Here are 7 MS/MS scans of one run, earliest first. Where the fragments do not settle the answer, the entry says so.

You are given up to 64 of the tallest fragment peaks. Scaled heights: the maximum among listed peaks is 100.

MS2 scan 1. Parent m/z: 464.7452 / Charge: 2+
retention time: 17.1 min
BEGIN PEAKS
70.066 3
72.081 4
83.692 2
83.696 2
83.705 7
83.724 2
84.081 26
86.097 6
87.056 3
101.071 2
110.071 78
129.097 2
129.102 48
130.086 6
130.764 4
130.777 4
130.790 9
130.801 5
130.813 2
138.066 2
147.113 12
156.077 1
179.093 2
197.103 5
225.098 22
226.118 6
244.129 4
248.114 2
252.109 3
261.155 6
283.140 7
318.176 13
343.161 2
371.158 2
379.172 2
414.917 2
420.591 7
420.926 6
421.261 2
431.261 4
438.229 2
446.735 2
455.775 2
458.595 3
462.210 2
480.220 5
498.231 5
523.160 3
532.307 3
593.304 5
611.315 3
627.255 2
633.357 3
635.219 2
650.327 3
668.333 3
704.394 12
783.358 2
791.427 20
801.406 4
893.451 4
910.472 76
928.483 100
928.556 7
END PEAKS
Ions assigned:
ion	m/z
y1	147.113
y2	261.155
y3	318.176
y4	431.261
y5	532.307
y6	633.357
y7	704.394
y8	791.427
b2	225.098
b5	498.231
b6	611.315
b7	668.333
y1-H2O	129.102
y1-NH3	130.086
y2-NH3	244.129
b4-H2O	379.172
b5-H2O	480.220
b6-H2O	593.304
b7-H2O	650.327
a2	197.103
precursor	928.483
imm K-NH3	84.081
imm L/I	86.097
imm N	87.056
imm H	110.071
Peptide: HSATTIGNK [0.99]

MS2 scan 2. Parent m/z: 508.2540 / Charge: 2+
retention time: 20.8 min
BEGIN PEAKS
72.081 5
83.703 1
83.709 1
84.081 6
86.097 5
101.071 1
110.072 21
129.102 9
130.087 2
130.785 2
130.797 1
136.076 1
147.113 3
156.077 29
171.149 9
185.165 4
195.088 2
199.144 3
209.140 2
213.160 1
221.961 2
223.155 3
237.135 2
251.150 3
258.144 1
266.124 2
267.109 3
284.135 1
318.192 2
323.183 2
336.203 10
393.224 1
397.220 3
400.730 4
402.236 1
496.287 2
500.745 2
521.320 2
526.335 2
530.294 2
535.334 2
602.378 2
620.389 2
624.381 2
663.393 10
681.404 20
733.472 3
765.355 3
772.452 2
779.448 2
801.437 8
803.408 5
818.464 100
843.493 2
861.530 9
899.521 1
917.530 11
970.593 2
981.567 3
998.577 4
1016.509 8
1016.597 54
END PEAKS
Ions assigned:
ion	m/z
y1	147.113
y7	765.355
b2	251.150
y1-H2O	129.102
y1-NH3	130.087
y2-NH3	258.144
a2	223.155
imm K-NH3	84.081
imm L/I	86.097
imm Q	101.071
imm H	110.072
Peptide: HLSNSMAQK [0.75]
Probable second peptide in the scan: VVHGKVLQH [z=2] - y1 156.077, b2 199.144, y2 284.135, b3 336.203, b4 393.224, y3 397.220, y4 496.287, b5 521.320, b6 620.389, y5 624.381, y6 681.404, b7 733.472, y7 818.464, b8 861.530, y8 917.530

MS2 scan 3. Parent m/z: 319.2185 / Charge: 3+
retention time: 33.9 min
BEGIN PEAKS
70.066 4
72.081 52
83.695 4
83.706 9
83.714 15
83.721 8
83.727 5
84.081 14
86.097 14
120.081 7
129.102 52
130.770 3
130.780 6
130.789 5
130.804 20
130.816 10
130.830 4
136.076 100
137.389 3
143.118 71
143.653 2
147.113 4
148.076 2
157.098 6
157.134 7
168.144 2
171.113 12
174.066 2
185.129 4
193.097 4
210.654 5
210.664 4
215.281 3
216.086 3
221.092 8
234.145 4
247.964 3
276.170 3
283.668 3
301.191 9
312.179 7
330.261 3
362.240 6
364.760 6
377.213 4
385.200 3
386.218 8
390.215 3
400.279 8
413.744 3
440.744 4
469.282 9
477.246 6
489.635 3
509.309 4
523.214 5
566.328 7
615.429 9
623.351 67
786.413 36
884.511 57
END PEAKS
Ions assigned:
ion	m/z
y1	147.113
y5	615.429
y6(2+)	364.760
y7(2+)	400.279
b2	157.098
a2	129.102
imm V	72.081
imm K-NH3	84.081
imm L/I	86.097
Peptide: GVALALRKK [0.90]
Probable second peptide in the scan: AVYGGFKSK [z=3] - b2 171.113, y2 234.145, y3 362.240, y4 509.309, y5 566.328, y6 623.351, y7 786.413

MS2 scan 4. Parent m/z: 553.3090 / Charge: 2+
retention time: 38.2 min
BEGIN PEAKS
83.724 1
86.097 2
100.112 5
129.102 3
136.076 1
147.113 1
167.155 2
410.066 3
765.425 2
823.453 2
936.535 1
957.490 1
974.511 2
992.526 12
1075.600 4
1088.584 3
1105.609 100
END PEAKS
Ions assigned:
ion	m/z
y7	765.425
b9	974.511
b9-NH3	957.490
precursor	1105.609
imm L/I	86.097
Peptide: SPRPRPGPEL [0.60]

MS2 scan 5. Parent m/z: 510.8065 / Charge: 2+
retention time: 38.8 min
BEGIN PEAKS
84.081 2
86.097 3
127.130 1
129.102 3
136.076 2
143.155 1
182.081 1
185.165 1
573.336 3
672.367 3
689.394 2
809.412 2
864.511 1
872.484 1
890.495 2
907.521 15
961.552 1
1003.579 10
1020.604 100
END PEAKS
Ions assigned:
ion	m/z
y8	864.511
b6	689.394
b6-NH3	672.367
b8-NH3	872.484
precursor	1020.604
imm L/I	86.097
Peptide: RAAPHRISL [0.90]

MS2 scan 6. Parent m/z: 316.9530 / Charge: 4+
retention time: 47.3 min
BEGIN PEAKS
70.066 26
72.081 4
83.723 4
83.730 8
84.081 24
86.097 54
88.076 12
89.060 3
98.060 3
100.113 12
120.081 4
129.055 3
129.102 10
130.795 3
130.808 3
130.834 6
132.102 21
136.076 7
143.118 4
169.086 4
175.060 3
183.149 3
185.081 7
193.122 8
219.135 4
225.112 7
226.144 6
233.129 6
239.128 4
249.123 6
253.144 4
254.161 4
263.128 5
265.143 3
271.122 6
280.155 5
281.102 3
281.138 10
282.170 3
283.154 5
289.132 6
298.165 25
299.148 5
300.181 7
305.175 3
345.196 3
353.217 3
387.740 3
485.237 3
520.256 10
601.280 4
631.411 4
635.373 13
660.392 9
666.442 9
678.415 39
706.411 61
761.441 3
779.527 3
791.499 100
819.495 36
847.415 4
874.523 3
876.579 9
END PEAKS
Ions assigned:
ion	m/z
y1	132.102
y5	666.442
y6	779.527
y7	876.579
b5(2+)	300.181
imm P	70.066
imm K-NH3	84.081
imm L/I	86.097
imm Y	136.076
Peptide: KPYPLHRIKL [0.90]

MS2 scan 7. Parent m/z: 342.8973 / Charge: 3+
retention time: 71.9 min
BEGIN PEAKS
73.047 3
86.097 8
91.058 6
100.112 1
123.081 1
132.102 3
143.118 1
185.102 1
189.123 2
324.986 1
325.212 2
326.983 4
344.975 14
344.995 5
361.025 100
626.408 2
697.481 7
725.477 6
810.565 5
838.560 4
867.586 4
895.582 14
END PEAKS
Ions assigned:
ion	m/z
y1	132.102
y2	189.123
b5	626.408
b6	725.477
b7	838.560
b8	895.582
a6	697.481
a7	810.565
a8	867.586
imm L/I	86.097
Peptide: RVRTLVLGL [0.99]

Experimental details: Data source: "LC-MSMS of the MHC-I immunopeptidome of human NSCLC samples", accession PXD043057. The sample comes from Homo sapiens. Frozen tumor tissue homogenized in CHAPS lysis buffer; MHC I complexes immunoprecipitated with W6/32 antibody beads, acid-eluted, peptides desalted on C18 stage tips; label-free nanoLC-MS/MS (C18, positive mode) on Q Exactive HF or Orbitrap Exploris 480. Sample conditions: material: lung tumor tissue; clinical group: non-small cell lung carcinoma; extract: MHC class I immunoprecipitation (W6/32), eluted peptides. The experiment did not involve protease digestion of the sample.